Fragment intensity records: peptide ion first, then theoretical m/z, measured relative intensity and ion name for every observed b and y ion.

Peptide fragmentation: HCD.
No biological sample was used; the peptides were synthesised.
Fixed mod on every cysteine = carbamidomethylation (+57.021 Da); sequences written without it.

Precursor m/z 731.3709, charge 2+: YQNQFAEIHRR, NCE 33
175.12 100 y1
292.13 72 b2
331.22 6 y2
391.23 2 y6^2+
406.17 20 b3
464.76 7 y7^2+
468.28 12 y3
528.79 14 y8^2+
534.23 19 b4
581.36 33 y4
585.81 39 y9^2+
644.32 5 b10^2+
649.84 25 y10^2+
681.30 7 b5
752.34 4 b6
781.44 14 y6
881.38 8 b7
928.51 16 y7
994.46 3 b8
1056.57 5 y8
1131.52 7 b9
1170.61 15 y9
1287.62 34 b10

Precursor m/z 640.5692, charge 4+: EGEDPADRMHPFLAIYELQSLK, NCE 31
147.11 27 y1
187.07 4 b2
260.20 11 y2
294.69 4 y5^2+
347.23 38 y3
359.21 4 y6^2+
431.14 4 b4
440.74 16 y7^2+
475.29 35 y4
569.73 9 b10^2+
588.37 96 y5
618.26 5 b11^2+
691.79 24 b12^2+
711.41 4 y12^2+
717.41 100 y6
748.34 35 b13^2+
783.85 93 b14^2+
840.40 27 b15^2+
880.48 96 y7
921.93 4 b16^2+
986.45 7 b17^2+
993.56 13 y8
1064.60 9 y9
1138.46 13 b10
1177.68 5 y10

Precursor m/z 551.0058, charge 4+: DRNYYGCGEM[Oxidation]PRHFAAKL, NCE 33
132.10 10 y1
260.20 18 y2
272.14 4 b2
275.12 1 b4^2+
331.23 8 y3
356.66 1 b5^2+
385.17 2 b6^2+
386.18 34 b3
402.27 5 y4
424.89 1 y11^3+
470.28 4 y8^2+
478.23 5 y12^3+
497.24 1 y13^3+
543.80 3 y9^2+
549.24 100 b4
551.59 9 y14^3+
608.32 2 y10^2+
636.83 23 y11^2+
712.30 13 b5
716.84 10 y12^2+
745.36 27 y13^2+
769.33 16 b6
826.89 2 y14^2+
939.55 3 y8

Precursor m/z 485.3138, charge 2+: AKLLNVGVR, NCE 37
175.12 14 y1
200.14 23 b2
274.19 1 y2
313.22 12 b3
331.21 10 y3
426.31 1 b4
430.28 9 y4
449.80 5 y8^2+
544.32 35 y5
657.40 72 y6
770.49 100 y7
898.58 1 y8

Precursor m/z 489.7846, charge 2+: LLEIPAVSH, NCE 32
156.08 21 y1
227.18 54 b2
243.11 45 y2
255.64 8 y5^2+
342.18 14 y3
356.22 34 b3
413.21 6 y4
469.30 1 b4
510.27 100 y5
623.35 17 y6
752.39 19 y7
865.48 5 y8

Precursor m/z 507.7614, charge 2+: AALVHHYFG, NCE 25
143.08 17 b2
223.11 42 y2
256.17 38 b3
396.71 47 b7^2+
436.72 79 y7^2+
470.25 100 b8^2+
472.24 42 y8^2+
523.23 12 y4
629.35 39 b6
660.29 44 y5
759.36 39 y6
792.42 42 b7
872.44 29 y7

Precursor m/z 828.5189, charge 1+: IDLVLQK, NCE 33
147.11 15 y1
229.12 20 b2
275.17 32 y2
342.20 100 b3
388.26 59 y3
441.27 70 b4
487.32 16 y4
554.35 14 b5
600.41 25 y5
682.41 4 b6
715.43 5 y6

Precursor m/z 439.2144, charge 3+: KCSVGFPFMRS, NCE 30
106.05 4 y1
262.15 2 y2
289.13 3 b2
319.16 100 y5^2+
376.16 4 b3
392.69 1 y6^2+
393.19 30 y3
475.23 3 b4
532.25 47 b5
540.26 65 y4
637.31 85 y5
679.32 24 b6

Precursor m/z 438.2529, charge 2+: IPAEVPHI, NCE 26
211.14 3 b2
269.16 1 y2
366.21 12 y3
372.71 4 b7^2+
381.71 100 y7^2+
465.28 2 y4
594.32 4 y5
665.36 12 y6
762.41 11 y7

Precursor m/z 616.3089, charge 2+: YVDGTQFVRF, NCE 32
263.14 12 b2
322.19 7 y2
378.17 3 b3
421.26 5 y3
568.32 9 y4
696.38 10 y5
797.43 6 y6
854.45 31 y7
969.48 100 y8
1068.55 11 y9

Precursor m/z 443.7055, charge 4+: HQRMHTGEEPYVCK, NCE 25
136.08 13 immonium Y
147.11 10 y1
266.12 2 b2
283.47 2 b7^3+
307.14 33 y2
326.48 7 b8^3+
333.67 56 y5^2+
345.67 8 b5^2+
369.50 14 b9^3+
396.19 5 b6^2+
401.85 6 b10^3+
406.21 51 y3
424.70 14 b7^2+
489.22 63 b8^2+
553.27 2 b4
553.74 100 b9^2+
569.28 34 y4
602.27 15 b10^2+
666.33 32 y5
683.80 5 b11^2+
690.33 4 b5

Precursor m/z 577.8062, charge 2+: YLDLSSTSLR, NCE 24
175.12 2 y1
277.15 45 b2
288.20 1 y2
375.24 4 y3
392.18 46 b3
476.28 5 y4
496.27 3 y9^2+
505.27 6 b4
563.31 22 y5
592.30 4 b5
650.35 54 y6
763.43 21 y7
878.46 100 y8
991.54 8 y9